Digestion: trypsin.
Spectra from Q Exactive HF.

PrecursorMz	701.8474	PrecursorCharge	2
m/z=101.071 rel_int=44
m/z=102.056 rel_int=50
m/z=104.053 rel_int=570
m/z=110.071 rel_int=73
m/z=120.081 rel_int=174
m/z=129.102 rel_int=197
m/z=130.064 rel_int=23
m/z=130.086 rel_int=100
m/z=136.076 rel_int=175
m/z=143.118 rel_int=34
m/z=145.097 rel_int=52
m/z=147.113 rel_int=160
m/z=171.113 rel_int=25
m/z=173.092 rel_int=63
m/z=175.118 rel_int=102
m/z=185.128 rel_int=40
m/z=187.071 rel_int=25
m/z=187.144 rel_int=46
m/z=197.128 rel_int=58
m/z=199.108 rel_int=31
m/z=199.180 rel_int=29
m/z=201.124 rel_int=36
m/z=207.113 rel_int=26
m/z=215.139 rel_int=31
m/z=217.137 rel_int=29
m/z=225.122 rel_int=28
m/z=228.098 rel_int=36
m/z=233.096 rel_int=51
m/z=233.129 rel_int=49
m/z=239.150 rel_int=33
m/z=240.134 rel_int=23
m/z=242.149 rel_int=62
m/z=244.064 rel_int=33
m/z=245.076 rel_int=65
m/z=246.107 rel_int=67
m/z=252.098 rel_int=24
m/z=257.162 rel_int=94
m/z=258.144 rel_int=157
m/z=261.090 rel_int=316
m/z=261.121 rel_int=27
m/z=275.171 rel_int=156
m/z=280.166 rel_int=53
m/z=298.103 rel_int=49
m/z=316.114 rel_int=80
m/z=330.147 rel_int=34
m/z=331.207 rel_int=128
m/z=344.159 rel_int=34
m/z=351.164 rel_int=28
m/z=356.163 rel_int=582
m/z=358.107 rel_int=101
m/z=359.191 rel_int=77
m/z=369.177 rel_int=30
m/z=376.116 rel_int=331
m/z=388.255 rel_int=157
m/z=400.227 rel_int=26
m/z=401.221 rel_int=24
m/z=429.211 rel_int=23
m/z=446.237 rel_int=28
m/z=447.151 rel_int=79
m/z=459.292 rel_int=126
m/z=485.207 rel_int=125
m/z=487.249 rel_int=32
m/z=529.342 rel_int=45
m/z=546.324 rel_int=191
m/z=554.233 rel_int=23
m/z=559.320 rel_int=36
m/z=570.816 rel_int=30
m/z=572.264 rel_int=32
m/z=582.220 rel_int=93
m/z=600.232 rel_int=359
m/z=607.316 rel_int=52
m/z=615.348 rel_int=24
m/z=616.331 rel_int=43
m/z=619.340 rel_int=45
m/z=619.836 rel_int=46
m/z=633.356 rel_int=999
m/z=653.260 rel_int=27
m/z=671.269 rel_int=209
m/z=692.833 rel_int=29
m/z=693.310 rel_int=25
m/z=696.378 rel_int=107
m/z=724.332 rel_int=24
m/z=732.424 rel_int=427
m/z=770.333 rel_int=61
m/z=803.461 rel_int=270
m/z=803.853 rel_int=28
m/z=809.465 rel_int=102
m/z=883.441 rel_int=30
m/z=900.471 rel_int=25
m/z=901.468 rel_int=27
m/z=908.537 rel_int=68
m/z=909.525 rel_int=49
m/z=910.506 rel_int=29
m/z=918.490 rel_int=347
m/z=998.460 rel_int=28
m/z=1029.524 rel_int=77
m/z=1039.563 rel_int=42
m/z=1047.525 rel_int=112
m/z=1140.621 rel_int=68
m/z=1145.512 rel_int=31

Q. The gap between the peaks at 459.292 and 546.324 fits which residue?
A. A gap of 87.032 fits serine (S), residue mass 87.032.

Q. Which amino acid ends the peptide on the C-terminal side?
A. K = lysine.

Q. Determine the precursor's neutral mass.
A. Computed: 1401.680 Da. Method: (m/z − 1.00728) × 2.

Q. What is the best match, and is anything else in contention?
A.
1. [-17.0265]-QLMEDAVSSALQK, 99%

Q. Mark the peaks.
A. y1+ at 147.113 | y2+ at 275.171 | y3+ at 388.255 | y4+ at 459.292 | y5+ at 546.324 | y6+ at 633.356 | y7+ at 732.424 | y8+ at 803.461 | y9+ at 918.490 | y10+ at 1047.525 | b2+ at 225.122 | b3+ at 356.163 | b4+ at 485.207 | b5+ at 600.232 | b6+ at 671.269 | b7+ at 770.333 | y1-H2O+ at 129.102 | y1-NH3+ at 130.086 | y2-H2O+ at 257.162 | y2-NH3+ at 258.144 | y6-H2O+ at 615.348 | y6-NH3+ at 616.331 | y9-H2O+ at 900.471 | y9-NH3+ at 901.468 | y10-H2O+ at 1029.524 | b2-H2O+ at 207.113 | b5-H2O+ at 582.220 | b6-H2O+ at 653.260 | a2+ at 197.128 | internal AV-CO at 143.118 | internal AV at 171.113 | internal AL at 185.128 | internal DA at 187.071 | internal SSA-H2O at 228.098 | internal ME-CO at 233.096 | internal LQ at 242.149 | internal ED at 245.076 | internal SSA at 246.107 | internal ME at 261.090 | internal EDA-H2O at 298.103 | internal EDA at 316.114 | internal MED-H2O at 358.107 | internal SSAL at 359.191 | internal MED at 376.116 | internal MEDA at 447.151 | immonium Q at 101.071 | immonium E at 102.056 | immonium M at 104.053